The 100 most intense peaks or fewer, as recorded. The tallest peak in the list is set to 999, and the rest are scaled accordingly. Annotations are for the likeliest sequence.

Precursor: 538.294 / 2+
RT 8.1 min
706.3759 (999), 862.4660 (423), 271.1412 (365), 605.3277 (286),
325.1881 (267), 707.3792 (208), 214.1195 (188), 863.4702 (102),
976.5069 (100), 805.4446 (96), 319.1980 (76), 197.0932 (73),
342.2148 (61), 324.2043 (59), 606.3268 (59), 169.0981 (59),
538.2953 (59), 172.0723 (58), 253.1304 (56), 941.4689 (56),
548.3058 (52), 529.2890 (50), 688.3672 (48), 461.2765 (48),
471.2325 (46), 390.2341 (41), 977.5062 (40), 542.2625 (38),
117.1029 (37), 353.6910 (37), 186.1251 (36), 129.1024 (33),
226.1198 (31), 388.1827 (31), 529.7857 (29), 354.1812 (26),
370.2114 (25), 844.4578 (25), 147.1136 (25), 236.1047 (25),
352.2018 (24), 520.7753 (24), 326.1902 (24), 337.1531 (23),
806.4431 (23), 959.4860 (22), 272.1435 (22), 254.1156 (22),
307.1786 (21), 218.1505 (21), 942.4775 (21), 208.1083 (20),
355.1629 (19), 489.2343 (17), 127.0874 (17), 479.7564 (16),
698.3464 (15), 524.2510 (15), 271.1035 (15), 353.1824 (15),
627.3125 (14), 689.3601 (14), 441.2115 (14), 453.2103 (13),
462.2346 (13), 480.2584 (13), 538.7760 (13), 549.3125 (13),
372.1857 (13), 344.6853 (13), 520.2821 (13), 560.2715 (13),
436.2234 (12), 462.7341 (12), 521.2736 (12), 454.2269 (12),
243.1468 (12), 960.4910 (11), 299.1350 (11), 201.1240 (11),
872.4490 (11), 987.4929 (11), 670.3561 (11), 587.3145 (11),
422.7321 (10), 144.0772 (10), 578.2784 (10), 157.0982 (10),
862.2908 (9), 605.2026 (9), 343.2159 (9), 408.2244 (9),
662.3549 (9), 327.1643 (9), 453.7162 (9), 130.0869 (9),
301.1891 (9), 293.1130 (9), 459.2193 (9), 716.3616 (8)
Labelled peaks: 147.11 y1 +K, 218.15 y2 +A, 319.20 y3 +T, 390.23 y4 +A, 461.28 y5 +A, 548.31 y6 +S, 605.33 y7 +G, 706.38 y8 +T, 353.69 y8++, 805.44 y9 +V, 862.47 y10 +G, 976.51 y11 +N, 214.12 b2 +VN, 271.14 b3 +G, 370.21 b4 +V, 129.10 y1-H2O, 130.09 y1-NH3, 201.12 y2-NH3, 301.19 y3-H2O, 587.31 y7-H2O, 688.37 y8-H2O, 344.69 y8-H2O++, 844.46 y10-H2O, 422.73 y10-H2O++, 959.49 y11-NH3, 479.76 y11-H2O++, 197.09 b2-NH3, 253.13 b3-H2O, 254.12 b3-NH3, 352.20 b4-H2O, 353.18 b4-NH3, 454.23 b5-NH3, 186.13 a2, 243.15 a3, 342.21 a4, 529.29 prec-H2O++, 538.30 prec++, 144.08 internal NG-CO, 157.10 internal GV, 172.07 internal NG, 272.14 b3 isotope, 343.22 a4 isotope, 480.26 y11-H2O++ isotope, 529.79 prec-H2O++ isotope, 549.31 y6 isotope, 606.33 y7 isotope, 707.38 y8 isotope, 806.44 y9 isotope, 863.47 y10 isotope, 960.49 y11-NH3 isotope, 977.51 y11 isotope
Top candidate: VNGVTGSAATAK (0.99)
Modifications: none; Molecular formula: C44H78N14O17; Protein: Phosphate-binding protein (pstS, Q728X5); Species: Nitratidesulfovibrio vulgaris

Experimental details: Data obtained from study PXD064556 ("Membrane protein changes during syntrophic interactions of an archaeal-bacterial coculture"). The study covers Nitratidesulfovibrio vulgaris str. Hildenborough and Methanococcus maripaludis S2. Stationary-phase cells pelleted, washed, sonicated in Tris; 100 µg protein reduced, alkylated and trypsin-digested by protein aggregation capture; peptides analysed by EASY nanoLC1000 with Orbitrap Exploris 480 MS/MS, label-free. Sample conditions: material: whole cells; medium: CCMA medium, anaerobic, 37 °C; time: stationary phase. Digested with trypsin. Measured on Orbitrap Exploris 480 (HCD).